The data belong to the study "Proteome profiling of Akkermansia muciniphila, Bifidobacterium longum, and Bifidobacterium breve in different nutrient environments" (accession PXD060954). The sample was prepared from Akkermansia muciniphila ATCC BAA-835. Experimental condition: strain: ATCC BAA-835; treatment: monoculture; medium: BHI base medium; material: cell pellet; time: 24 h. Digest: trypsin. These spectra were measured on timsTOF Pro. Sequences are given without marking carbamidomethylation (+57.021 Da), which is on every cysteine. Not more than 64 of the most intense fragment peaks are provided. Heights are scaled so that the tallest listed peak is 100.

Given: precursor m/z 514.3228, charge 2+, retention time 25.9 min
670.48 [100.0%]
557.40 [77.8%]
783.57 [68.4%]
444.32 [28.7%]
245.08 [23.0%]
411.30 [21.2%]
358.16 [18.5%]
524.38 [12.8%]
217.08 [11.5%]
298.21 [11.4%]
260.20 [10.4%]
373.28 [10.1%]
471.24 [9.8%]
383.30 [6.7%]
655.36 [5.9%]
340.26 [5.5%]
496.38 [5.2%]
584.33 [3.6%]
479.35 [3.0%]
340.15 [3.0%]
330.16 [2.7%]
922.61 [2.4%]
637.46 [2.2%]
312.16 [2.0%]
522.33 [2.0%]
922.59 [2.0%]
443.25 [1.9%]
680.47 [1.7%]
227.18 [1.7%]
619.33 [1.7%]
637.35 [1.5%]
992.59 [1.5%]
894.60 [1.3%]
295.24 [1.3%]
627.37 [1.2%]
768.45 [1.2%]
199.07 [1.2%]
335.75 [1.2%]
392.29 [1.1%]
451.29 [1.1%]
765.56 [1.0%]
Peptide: DELLLALLK (99%)
Modifications: none
Molecular formula: C48H86N10O14
Precursor error: -1.4 ppm
Intensity explained: 90%
Bonds covered: 6 of 8
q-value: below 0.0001
Taxon: Akkermansia muciniphila
Observed mass: 1026.631 Da
Stretches of unproven order: D1-E2, L8-K9
Peak labels: {"260.20": "y(2) +LK", "373.28": "y(3) +L", "444.32": "y(4) +A", "557.40": "y(5) +L", "670.48": "y(6) +L", "335.75": "y(6)^2", "783.57": "y(7) +L", "392.29": "y(7)^2", "245.08": "b(2) +DE", "358.16": "b(3) +L", "471.24": "b(4) +L", "584.33": "b(5) +L", "655.36": "b(6) +A", "768.45": "b(7) +L", "894.60": "y(8)-H2O", "340.15": "b(3)-H2O", "637.35": "b(6)-H2O", "217.08": "a(2)", "330.16": "a(3)", "443.25": "a(4)", "627.37": "a(6)", "227.18": "internal LL", "298.21": "internal LLA", "340.26": "internal LLL", "411.30": "internal LLLA"}